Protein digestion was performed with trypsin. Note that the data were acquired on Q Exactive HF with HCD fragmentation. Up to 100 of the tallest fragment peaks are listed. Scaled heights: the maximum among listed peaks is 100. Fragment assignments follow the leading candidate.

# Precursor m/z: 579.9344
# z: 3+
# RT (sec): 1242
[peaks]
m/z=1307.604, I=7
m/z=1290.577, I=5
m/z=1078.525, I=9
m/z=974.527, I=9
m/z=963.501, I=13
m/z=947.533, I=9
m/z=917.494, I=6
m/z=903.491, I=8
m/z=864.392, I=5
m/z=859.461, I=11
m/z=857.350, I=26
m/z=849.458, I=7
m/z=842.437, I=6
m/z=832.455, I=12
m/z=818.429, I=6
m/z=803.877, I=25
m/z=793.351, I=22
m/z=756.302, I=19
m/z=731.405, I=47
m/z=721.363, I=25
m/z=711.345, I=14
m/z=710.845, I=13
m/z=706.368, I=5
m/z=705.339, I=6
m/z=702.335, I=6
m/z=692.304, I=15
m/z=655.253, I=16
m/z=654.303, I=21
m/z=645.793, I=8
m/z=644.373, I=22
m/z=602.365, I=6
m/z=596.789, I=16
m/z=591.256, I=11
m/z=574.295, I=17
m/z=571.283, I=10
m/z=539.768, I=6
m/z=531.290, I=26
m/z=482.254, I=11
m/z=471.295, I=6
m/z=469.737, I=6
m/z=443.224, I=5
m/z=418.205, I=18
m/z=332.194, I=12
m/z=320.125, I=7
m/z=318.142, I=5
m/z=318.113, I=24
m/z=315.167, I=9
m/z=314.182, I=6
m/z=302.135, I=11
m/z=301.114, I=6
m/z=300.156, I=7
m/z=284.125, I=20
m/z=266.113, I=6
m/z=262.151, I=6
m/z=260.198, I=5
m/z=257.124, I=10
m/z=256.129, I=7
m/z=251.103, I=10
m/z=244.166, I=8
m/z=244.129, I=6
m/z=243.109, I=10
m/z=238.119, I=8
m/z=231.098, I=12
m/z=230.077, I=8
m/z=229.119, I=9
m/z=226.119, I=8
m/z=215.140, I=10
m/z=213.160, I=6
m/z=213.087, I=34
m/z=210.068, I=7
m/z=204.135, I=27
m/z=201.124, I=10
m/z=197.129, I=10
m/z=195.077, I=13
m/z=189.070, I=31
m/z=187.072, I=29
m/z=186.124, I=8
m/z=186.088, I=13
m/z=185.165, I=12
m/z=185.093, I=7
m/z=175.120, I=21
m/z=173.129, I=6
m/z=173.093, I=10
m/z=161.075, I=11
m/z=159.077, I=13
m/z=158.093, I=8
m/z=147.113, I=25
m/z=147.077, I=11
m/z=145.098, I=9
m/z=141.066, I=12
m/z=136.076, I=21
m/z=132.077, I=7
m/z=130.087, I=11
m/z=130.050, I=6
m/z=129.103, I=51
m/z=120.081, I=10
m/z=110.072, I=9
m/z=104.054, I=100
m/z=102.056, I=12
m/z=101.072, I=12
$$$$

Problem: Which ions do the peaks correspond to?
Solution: y1 147.113 | y2 204.135 | y3 332.194 | y5 574.295 | y6 721.363 | y7 849.458 | y8 963.501 | y8++ 482.254 | y9 1078.525 | y9++ 539.768 | y10++ 596.789 | y11 1307.604 | y11++ 654.303 | y12++ 710.845 | y14++ 803.877 | b2 189.070 | b3 318.113 | y1-H2O 129.103 | y1-NH3 130.087 | y2-H2O 186.124 | y3-H2O 314.182 | y3-NH3 315.167 | y4-NH3 443.224 | y11-NH3 1290.577 | y11-NH3++ 645.793 | y12-NH3++ 702.335 | a2 161.075 | internal-GEI 300.156 | imm(Q) 101.072 | imm(E) 102.056 | imm(M) 104.054 | imm(F) 120.081 | y12++ iso1 711.345

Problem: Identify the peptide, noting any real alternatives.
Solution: MGEIDNDNKFNQQGK (99%)
Another precursor seems to contribute: ADNQSLINER, 2+, precursor 580.29. Ions: y1 175.120 | b2 187.072 | b3 301.114 | y3 418.205 | y4 531.290 | y5 644.373 | y6 731.405 | y7 859.461